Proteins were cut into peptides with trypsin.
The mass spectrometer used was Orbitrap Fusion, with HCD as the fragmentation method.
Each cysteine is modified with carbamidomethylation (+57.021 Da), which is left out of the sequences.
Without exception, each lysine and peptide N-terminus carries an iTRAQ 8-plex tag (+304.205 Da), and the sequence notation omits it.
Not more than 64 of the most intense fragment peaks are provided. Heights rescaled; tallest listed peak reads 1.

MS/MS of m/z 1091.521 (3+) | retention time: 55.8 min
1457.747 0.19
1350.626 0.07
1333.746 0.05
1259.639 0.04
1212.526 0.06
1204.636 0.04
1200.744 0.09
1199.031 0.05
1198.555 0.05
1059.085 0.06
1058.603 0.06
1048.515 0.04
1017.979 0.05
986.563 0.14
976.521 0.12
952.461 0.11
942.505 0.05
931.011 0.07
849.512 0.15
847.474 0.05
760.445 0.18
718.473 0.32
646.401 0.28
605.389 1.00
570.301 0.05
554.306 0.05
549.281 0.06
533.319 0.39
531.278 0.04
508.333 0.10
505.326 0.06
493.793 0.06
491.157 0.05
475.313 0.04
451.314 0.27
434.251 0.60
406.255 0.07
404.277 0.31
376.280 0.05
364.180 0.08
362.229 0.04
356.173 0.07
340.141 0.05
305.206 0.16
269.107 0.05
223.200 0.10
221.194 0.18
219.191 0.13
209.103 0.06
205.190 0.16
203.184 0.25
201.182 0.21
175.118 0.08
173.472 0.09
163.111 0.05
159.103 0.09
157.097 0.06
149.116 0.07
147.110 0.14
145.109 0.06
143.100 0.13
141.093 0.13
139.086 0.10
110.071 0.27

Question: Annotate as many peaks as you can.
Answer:
- H immonium, 110.071
- int AH, 209.103
- int HM, 269.107
- int AHM, 340.141
- a1+, 406.255
- b1+, 434.251
- y1+, 451.314
- y6++, 493.793
- a2+, 505.326
- y2+, 508.333
- b2+, 533.319
- y3+, 605.389
- b3+, 646.401
- y4+, 718.473
- b4+, 760.445
- b5+, 847.474
- y5+, 849.512
- b6+, 976.521
- y6+, 986.563
- b20++, 1212.526
- b10+, 1350.626

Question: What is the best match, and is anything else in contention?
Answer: EVINSEDGSDCGGTDVEFAHMLPGK, 99%

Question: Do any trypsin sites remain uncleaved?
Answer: No missed sites.